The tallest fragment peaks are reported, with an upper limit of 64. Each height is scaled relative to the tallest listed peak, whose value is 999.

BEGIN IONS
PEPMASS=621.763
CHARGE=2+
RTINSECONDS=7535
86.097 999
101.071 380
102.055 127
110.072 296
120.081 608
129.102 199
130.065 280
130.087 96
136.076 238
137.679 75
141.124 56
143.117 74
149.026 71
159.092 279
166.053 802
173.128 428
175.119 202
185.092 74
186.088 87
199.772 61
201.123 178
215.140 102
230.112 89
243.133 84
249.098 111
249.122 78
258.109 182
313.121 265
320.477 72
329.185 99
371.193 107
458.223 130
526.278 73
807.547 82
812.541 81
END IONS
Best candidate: SLQELEDDFM(+15.99) (very strong)
Backbone bonds with an ion: 5 of 9 | Residues whose order the peaks leave open: S1-L2, L5-D8
Ions assigned: {"166.053": "y1", "313.121": "y2", "201.123": "b2", "329.185": "b3", "458.223": "b4", "249.122": "y2-CH4SO", "173.128": "a2", "215.140": "int. EL-CO", "230.112": "int. QE-CO", "243.133": "int. EL", "258.109": "int. QE", "371.193": "int. LQE", "86.097": "imm L/I", "101.071": "imm Q", "102.055": "imm E", "120.081": "imm F"}

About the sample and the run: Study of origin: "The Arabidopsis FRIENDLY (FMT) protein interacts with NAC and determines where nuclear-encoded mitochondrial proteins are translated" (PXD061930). The sample is from Arabidopsis thaliana. Sample details: material: seedlings; time: 8 days growth, 6 h biotin labelling; medium: liquid medium; extract: streptavidin-purified biotinylated proteins, on-bead trypsin digest. Digestion enzyme: trypsin. Note that the instrument was Q Exactive Plus.